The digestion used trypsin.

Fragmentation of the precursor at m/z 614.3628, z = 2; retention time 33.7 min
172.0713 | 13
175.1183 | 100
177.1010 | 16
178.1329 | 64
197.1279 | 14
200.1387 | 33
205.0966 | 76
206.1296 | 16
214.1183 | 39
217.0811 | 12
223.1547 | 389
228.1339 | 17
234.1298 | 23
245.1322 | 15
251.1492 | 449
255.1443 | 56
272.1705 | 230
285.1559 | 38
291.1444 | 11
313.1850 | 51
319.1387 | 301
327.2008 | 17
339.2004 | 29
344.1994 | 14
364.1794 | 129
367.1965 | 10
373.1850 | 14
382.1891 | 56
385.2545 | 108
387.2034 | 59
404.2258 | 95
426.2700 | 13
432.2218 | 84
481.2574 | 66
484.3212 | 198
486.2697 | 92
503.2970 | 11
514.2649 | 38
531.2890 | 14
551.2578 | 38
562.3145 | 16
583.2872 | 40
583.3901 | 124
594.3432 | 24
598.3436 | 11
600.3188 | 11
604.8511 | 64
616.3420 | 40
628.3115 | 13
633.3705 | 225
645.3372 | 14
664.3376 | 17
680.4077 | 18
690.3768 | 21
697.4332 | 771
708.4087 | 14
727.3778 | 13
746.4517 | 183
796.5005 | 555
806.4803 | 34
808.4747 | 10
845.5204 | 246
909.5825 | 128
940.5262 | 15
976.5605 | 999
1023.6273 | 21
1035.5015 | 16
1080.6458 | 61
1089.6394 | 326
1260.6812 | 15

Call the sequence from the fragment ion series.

Taking the precursor at m/z 614.3628 with its charge of 2+, we get a neutral mass of 1226.711 Da.

Reading from the C-terminal end, the y series starts at water plus a proton (19.018):
y1 175.1183: +156.1005 = R
y2 272.1705: +97.0522 = P
y3 385.2545: +113.0840 = L/I
y4 484.3212: +99.0667 = V
y5 583.3901: +99.0689 = V
y6 697.4332: +114.0431 = N
y7 796.5005: +99.0673 = V
y8 909.5825: +113.0820 = L/I
y9 1023.6273: +114.0448 = N
y10 1080.6458: +57.0185 = G
Remaining mass between the last y ion and MH+: 147.07 = F

The b series is read from the N-terminus and starts from a proton (1.007):
b2 205.0966: +204.0893 = possibly F + G
b3 319.1387: +114.0421 = N
b4 432.2218: +113.0831 = L/I
b5 531.2890: +99.0672 = V
b6 645.3372: +114.0482 = N

Result: FGNLVNVVIPR, 1226.714 Da (calculated). These steps cannot tell L from I.

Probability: 0.99
Peaks accounted for:
internal GN 172.0713
y1 175.1183
a2 177.1010
internal NL-CO 200.1387
b2 205.0966
internal VN 214.1183
internal NL 228.1339
y2-NH3 255.1443
y2 272.1705
internal GNL 285.1559
a3 291.1444
internal VNV 313.1850
b3 319.1387
internal NLV 327.2008
y3 385.2545
a4 404.2258
internal LVNV 426.2700
b4 432.2218
y4 484.3212
a5 503.2970
b5-NH3 514.2649
b5 531.2890
y5 583.3901
b6-NH3 628.3115
b6 645.3372
y6-NH3 680.4077
y6 697.4332
b7-NH3 727.3778
y7 796.5005
y8 909.5825
y9 1023.6273
y10 1080.6458